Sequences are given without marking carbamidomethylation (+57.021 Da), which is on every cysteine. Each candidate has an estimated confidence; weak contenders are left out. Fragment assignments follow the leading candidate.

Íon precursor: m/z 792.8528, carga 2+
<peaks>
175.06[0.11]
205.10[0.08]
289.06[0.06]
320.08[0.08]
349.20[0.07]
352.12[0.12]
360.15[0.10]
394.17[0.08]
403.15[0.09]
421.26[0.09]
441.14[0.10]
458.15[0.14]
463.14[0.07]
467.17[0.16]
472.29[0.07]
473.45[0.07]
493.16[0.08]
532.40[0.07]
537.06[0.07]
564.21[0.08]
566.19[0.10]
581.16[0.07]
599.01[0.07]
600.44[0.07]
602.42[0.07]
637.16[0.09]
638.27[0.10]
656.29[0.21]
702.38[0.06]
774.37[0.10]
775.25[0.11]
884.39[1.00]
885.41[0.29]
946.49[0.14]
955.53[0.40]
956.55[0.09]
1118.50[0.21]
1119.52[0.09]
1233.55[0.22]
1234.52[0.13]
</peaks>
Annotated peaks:
175.06 → y1
458.15 → y3
656.29 → y5
394.17 → y6 2+
884.39 → y7
955.53 → y8
1118.50 → y9
1233.55 → y10
205.10 → b2
352.12 → b3
467.17 → b4
441.14 → y3-NH3
638.27 → y5-H2O
885.41 → y7 iso1
956.55 → y8 iso1
1119.52 → y9 iso1
1234.52 → y10 iso1
Putative peptide: M[+15.9949]GFDYAPMPTPWR, 0.70; alternatively MGYDYAPMPTPWR, 0.30
More than one peptide fits the precursor and some of the fragments.
Neutral mass: 1583.691 Da

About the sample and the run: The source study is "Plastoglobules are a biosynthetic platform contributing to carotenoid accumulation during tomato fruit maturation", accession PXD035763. Sample: Solanum lycopersicum. Experimental condition: strain: Micro-Tom; material: fruit plastoglobules. Digestion protease: trypsin. The mass spectrometer was Orbitrap Exploris 480. Fragment m/z values are accurate only to about 0.5.